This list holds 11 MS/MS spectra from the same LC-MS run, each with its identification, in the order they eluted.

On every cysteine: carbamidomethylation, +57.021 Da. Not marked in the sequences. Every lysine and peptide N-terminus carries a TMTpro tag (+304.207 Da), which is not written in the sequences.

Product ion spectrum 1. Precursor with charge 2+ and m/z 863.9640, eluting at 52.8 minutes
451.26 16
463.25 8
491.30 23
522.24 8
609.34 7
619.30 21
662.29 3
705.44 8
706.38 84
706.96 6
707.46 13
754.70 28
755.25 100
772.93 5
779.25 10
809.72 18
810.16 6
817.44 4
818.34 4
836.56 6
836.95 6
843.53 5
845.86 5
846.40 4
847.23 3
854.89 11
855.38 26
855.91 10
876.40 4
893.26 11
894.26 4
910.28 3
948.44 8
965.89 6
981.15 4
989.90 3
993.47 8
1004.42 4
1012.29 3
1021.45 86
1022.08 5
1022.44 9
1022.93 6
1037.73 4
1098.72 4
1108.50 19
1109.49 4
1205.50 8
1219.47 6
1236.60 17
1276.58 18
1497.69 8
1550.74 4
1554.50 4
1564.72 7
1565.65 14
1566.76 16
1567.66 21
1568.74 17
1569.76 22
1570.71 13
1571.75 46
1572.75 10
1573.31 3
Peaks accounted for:
  451.26 y1
  522.24 y2
  609.34 y3
  706.38 y4
  948.44 y6
  1108.50 y7
  1236.60 y8
  491.30 b1
  619.30 b2
  779.25 b3
  893.26 b4
  1021.45 b5
  1205.50 b7
  1276.58 b8
  817.44 y5-NH3
  1219.47 y8-NH3
  876.40 b4-NH3
  1004.42 b5-NH3
  463.25 a1
  993.47 a5
  854.89 precursor-H2O^2+
  894.26 b4 M+1
  1109.49 y7 M+1
Leading candidate: WQCNQPSAK, very high
Elemental formula: C63[13C]14H121N17[15N]4O21S; Mass error: +1.0 ppm; From protein: Ephrin-A1 (EFNA1, A0A5F8AJF3); Taxon: Macaca mulatta; Observed mass: 1725.913 Da; Residues whose order the peaks leave open: none

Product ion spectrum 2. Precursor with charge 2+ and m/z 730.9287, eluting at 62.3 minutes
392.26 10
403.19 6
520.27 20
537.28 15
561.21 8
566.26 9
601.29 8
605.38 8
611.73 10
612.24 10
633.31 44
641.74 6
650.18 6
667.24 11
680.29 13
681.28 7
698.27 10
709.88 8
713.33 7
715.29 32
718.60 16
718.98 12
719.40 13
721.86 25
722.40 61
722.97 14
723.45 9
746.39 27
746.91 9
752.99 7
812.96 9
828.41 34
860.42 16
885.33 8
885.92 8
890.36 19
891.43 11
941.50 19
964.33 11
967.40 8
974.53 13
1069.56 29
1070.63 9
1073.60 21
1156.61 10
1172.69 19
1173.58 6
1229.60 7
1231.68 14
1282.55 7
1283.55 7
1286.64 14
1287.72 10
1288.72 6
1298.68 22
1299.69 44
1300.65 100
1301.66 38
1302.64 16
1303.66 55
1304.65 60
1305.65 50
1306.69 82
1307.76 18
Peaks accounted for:
  601.29 y5
  715.29 y6
  828.41 y7
  941.50 y8
  1069.56 y9
  392.26 b1
  520.27 b2
  633.31 b3
  746.39 b4
  860.42 b5
  974.53 b6
  1073.60 b7
  1172.69 b8
  1286.64 b9
  698.27 y6-NH3
  605.38 a3
  721.86 precursor-H2O^2+
  1070.63 y9 M+1
  1173.58 b8 M+1
  1287.72 b9 M+1
Leading candidate: SQIINNVVNR, very high
Elemental formula: C56[13C]7H110N18[15N]2O19; Mass error: -0.2 ppm; Observed mass: 1459.843 Da; Residues whose order the peaks leave open: none

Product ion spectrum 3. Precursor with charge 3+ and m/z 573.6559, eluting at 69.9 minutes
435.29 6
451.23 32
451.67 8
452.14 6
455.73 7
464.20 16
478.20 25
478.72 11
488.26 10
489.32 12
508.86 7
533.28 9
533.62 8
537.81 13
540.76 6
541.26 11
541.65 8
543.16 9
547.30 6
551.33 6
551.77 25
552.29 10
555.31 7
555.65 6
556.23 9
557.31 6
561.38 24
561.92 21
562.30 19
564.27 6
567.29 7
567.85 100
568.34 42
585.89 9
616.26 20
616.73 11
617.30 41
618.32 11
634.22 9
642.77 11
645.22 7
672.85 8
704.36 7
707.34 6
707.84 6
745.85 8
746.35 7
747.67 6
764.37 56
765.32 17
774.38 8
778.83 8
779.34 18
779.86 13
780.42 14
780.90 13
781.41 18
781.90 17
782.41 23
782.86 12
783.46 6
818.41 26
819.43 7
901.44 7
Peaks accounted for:
  488.26 y4
  764.37 y6
  901.44 y7
  451.23 y7^2+
  489.32 b2
  704.36 b4
  818.41 b5
  478.20 b6^2+
  616.73 b8^2+
  746.35 y6-H2O
  551.77 y9^2+ or b7^2+
  617.30 y5 or b3
  672.85 b9^2+ or y11^2+
  567.85 precursor-H2O^3+
  765.32 y6 M+1
  819.43 b5 M+1
Leading candidate: ALQSNHFELSLR, very high
Elemental formula: C70[13C]7H124N20[15N]2O22; Mass error: +1.3 ppm; From protein: Agrin (AGRN, A0A1D5QLN8); Taxon: Macaca mulatta; Observed mass: 1717.946 Da; Residues whose order the peaks leave open: A1-L2, Q3-S4, F7-E8, L9-R12

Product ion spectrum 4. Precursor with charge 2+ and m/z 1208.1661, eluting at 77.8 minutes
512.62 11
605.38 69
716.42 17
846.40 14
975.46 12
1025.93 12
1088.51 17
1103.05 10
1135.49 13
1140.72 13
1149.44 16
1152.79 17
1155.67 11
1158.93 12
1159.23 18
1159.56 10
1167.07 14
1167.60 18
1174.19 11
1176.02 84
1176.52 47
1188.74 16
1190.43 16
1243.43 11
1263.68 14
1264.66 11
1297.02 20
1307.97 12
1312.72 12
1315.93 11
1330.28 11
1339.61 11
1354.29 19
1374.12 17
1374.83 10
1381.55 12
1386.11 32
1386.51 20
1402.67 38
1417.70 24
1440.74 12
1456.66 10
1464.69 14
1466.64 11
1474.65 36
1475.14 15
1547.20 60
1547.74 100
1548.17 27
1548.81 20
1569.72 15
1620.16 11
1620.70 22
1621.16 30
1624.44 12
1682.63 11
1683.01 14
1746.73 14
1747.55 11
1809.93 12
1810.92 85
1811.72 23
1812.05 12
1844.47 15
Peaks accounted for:
  605.38 y3
  846.40 y5
  975.46 y6
  1088.51 y7
  1440.74 b9
  1569.72 b10
  1683.01 b11
  1810.92 b12
  716.42 y4-NH3
  1811.72 b12 M+1
Leading candidate: LQTQQM[+15.9949]YNLELQPGK, high
Elemental formula: C94[13C]14H177N23[15N]4O32S; Mass error: +2.1 ppm; Observed mass: 2414.318 Da; Residues whose order the peaks leave open: L1-N8, P13-K15

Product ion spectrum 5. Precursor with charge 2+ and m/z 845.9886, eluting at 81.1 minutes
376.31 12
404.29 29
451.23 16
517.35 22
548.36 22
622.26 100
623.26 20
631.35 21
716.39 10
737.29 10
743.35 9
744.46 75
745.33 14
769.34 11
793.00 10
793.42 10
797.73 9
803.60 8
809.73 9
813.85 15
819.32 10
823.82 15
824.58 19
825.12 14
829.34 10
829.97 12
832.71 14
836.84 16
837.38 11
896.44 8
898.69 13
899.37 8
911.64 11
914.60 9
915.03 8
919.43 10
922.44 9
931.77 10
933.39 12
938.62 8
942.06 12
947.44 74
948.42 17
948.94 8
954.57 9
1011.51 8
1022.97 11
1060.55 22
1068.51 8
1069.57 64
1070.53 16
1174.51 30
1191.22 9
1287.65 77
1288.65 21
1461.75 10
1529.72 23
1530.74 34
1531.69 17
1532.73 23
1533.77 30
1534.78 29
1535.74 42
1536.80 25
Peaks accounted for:
  622.26 y6
  737.29 y7
  947.44 y9
  1060.55 y10
  1174.51 y11
  1287.65 y12
  404.29 b1
  517.35 b2
  631.35 b3
  744.46 b4
  954.57 b6
  1069.57 b7
  824.58 b5-NH3
  376.31 a1
  716.39 a4
  836.84 precursor-H2O^2+
  623.26 y6 M+1
  745.33 b4 M+1
  948.42 y9 M+1
  1070.53 b7 M+1
  1288.65 y12 M+1
Leading candidate: VINLPLDSTATSR, very high
Elemental formula: C67[13C]7H128N18[15N]2O24; Mass error: +2.4 ppm; Observed mass: 1689.963 Da; Residues whose order the peaks leave open: P5-L6, S8-R13

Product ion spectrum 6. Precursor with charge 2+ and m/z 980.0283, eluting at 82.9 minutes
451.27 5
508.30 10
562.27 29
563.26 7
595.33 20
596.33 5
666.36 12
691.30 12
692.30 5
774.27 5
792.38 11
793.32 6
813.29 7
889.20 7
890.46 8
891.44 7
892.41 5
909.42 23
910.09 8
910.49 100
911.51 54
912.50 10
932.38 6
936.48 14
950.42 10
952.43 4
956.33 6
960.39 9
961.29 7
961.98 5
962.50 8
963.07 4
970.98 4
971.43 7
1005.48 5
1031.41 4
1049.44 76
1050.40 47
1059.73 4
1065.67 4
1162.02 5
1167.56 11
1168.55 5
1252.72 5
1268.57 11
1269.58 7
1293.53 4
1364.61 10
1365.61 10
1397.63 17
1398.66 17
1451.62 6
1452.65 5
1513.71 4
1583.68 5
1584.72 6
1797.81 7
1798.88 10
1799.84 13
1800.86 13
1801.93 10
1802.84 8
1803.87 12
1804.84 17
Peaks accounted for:
  451.27 y1
  508.30 y2
  595.33 y3
  666.36 y4
  813.29 y5
  910.49 y6
  1167.56 y8
  1268.57 y9
  1397.63 y10
  1583.68 y12
  562.27 b3
  691.30 b4
  792.38 b5
  1049.44 b7
  1293.53 b9
  1364.61 b10
  1451.62 b11
  774.27 b5-H2O
  960.39 b6-H2O
  1031.41 b7-H2O
  950.42 a6
  970.98 precursor-H2O^2+
  563.26 b3 M+1
  596.33 y3 M+1
  692.30 b4 M+1
  793.32 b5 M+1
  911.51 y6 M+1
  961.29 b6-H2O M+1
  1050.40 b7 M+1
  1168.55 y8 M+1
  1269.58 y9 M+1
  1365.61 b10 M+1
  1398.66 y10 M+1
  1452.65 b11 M+1
  1584.72 y12 M+1
Leading candidate: AADETWAPFASGK, very high
Elemental formula: C77[13C]14H137N17[15N]4O26; Mass error: +1.3 ppm; Observed mass: 1958.042 Da; Residues whose order the peaks leave open: A2-D3, W6-A7

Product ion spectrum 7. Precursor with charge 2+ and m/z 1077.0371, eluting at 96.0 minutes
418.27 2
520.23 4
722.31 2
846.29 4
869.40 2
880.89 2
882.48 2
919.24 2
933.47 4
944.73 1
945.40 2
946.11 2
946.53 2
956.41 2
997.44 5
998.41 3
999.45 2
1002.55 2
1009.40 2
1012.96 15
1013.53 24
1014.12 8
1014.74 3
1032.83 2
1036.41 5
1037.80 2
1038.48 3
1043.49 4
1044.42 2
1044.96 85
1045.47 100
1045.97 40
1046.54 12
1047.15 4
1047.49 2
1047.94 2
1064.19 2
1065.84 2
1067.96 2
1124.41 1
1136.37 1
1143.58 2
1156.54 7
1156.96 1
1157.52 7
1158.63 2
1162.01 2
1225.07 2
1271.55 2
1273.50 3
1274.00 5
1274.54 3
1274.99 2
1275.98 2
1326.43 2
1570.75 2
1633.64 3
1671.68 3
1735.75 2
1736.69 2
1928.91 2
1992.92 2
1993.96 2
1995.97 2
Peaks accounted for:
  520.23 y4
  722.31 y6
  956.41 y8
  1043.49 y9
  1156.54 y10
  1271.55 y11
  1735.75 y15
  418.27 b1
  997.44 b6
  1633.64 b12
  1067.96 precursor-H2O^2+
  998.41 b6 M+1
  1044.42 y9 M+1
  1736.69 y15 M+1
Leading candidate: LGM[+15.9949]M[+15.9949]IDLSYASDTLMR, high
Elemental formula: C85[13C]7H154N20[15N]2O30S3; Mass error: +2.7 ppm; Observed mass: 2152.060 Da; Residues whose order the peaks leave open: G2-I5, Y9-A10, S11-D12, T13-R16

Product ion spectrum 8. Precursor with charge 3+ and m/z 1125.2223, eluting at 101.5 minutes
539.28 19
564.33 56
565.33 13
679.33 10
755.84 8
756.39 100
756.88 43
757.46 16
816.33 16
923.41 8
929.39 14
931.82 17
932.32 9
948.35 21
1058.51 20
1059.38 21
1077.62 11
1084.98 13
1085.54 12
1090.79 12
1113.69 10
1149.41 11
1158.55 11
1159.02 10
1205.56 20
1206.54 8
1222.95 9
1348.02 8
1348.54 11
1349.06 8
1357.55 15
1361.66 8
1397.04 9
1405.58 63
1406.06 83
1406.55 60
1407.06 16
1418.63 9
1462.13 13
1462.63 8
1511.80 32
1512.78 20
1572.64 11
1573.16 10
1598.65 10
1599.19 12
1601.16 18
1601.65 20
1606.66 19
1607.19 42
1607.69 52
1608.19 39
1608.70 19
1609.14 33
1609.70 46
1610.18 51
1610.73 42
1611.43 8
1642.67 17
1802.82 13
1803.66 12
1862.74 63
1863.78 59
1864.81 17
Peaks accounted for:
  564.33 y2
  679.33 y3
  1077.62 y6
  1511.80 y10
  756.39 y10^2+
  1084.98 y15^2+
  1158.55 y16^2+
  1222.95 y17^2+
  1418.63 y20^2+
  539.28 b2
  816.33 b4
  929.39 b5
  1058.51 b6
  1205.56 b7
  1862.74 b12
  931.82 b12^2+
  1348.54 b19^2+
  1406.06 b20^2+
  1462.13 b21^2+
  1598.65 b10-H2O
  923.41 b12-NH3^2+ or b12-H2O^2+
  1149.41 b16^2+ or y16-H2O^2+
  1397.04 b20-NH3^2+ or b20-H2O^2+
  565.33 y2 M+1
  1206.54 b7 M+1
  1512.78 y10 M+1
  1863.78 b12 M+1
Leading candidate: SFNYIEFHCNMDGYVDRIEDLK, high
Elemental formula: C138[13C]14H227N33[15N]4O45S2; Mass error: +1.4 ppm; Observed mass: 3372.645 Da; Residues whose order the peaks leave open: S1-F2, N3-Y4, H8-D12, G13-D16, R17-E19

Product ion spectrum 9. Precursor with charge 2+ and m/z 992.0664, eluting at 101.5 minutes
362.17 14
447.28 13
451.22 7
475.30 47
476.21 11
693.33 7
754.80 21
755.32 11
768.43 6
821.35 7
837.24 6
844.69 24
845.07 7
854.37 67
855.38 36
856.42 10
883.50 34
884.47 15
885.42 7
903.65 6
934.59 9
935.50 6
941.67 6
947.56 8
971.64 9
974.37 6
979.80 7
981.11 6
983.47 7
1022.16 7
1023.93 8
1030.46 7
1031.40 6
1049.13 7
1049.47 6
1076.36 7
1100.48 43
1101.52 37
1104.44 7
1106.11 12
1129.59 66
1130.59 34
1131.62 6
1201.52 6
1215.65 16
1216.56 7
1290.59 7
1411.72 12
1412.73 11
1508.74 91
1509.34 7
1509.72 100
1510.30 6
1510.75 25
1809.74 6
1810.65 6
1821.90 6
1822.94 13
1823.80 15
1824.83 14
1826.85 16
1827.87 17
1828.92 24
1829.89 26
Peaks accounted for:
  854.37 y8
  1100.48 y10
  1215.65 y11
  1411.72 y13
  1508.74 y14
  754.80 y14^2+
  362.17 b1
  475.30 b2
  768.43 b5
  883.50 b6
  1030.46 b7
  1129.59 b8
  447.28 a2
  476.21 b2 M+1
  855.38 y8 M+1
  884.47 b6 M+1
  1101.52 y10 M+1
  1130.59 b8 M+1
  1216.56 y11 M+1
  1412.73 y13 M+1
Leading candidate: GLPPVDFVPPIGVESR, high
Elemental formula: C86[13C]7H148N20[15N]2O25; Mass error: +1.1 ppm; From protein: alpha-1,2-Mannosidase (MAN1A1, F6YY29); Taxon: Macaca mulatta; Observed mass: 1982.118 Da; Residues whose order the peaks leave open: P4-V5, P9-R16

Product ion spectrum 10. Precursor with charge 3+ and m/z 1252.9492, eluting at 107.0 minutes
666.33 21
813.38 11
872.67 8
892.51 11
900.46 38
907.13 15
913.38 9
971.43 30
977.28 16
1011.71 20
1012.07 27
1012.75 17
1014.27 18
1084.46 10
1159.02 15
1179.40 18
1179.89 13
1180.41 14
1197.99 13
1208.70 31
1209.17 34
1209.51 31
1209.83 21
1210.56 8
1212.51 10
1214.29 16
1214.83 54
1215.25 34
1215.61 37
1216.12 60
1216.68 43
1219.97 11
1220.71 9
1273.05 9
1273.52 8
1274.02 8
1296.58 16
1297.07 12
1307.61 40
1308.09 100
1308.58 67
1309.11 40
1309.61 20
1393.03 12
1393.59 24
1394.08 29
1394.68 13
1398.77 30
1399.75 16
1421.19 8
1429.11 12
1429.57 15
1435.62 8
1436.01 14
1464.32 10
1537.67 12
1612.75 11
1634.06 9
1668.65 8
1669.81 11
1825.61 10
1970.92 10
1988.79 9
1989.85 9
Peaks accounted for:
  666.33 y3
  813.38 y4
  900.46 y5
  971.43 y6
  1084.46 y7
  1212.51 y8
  1669.81 y12
  977.28 b6
  1825.61 b14
  913.38 b14^2+
  1988.79 b15
  1216.12 b19^2+
  1273.05 b20^2+
  1394.08 b22^2+
  1429.57 b23^2+
  1435.62 y10-H2O
  1612.75 a12
  1989.85 b15 M+1
Leading candidate: SLWNGDTGECTDNAYVDTQLQIASFSQK, high
Elemental formula: C150[13C]14H252N38[15N]4O56S; Mass error: +0.6 ppm; From protein: Cystatin kininogen-type domain-containing protein (KNG1, G7MK69); Taxon: Macaca mulatta; Observed mass: 3755.826 Da; Residues whose order the peaks leave open: S1-D6, T7-A14, D17-Q19, S26-K28

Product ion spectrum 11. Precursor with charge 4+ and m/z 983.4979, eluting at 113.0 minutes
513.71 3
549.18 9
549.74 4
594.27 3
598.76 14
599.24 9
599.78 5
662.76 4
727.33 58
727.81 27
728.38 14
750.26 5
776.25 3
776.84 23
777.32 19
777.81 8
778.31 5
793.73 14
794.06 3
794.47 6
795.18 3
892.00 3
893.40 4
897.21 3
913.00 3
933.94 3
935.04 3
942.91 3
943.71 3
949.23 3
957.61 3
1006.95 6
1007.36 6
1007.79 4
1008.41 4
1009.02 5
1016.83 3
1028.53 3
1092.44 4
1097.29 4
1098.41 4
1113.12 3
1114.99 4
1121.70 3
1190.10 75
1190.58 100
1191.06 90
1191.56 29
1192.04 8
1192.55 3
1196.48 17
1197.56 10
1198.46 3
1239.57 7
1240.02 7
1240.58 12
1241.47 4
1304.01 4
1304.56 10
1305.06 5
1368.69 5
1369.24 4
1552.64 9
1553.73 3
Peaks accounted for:
  957.61 y16^2+
  1006.95 y17^2+
  1190.58 y21^2+
  793.73 y21^3+
  1239.57 y22^2+
  1304.56 y23^2+
  594.27 b2
  750.26 b4
  549.18 b7^2+
  1196.48 b8
  598.76 b8^2+
  727.33 b10^2+
  1552.64 b11
  776.84 b11^2+
  1197.56 b8 M+1
  1553.73 b11 M+1
Leading candidate: ECVGFEAVQEVPVGLVQPASAALYDYYNPERR, high
Elemental formula: C170[13C]7H269N43[15N]2O54S; Mass error: +1.1 ppm; Observed mass: 3929.962 Da; Residues whose order the peaks leave open: E1-C2, V3-G4, F5-A7, P12-L15, Q17-R32

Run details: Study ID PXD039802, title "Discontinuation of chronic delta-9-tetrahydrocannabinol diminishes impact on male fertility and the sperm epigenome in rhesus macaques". Origin (species): Macaca mulatta. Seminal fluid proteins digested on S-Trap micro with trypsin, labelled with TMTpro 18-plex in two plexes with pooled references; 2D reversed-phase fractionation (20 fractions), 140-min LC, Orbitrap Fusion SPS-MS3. Digestion of the proteins employed trypsin. Instrument used: Orbitrap Fusion. Low-resolution MS/MS; allow 0.5 m/z on fragment masses.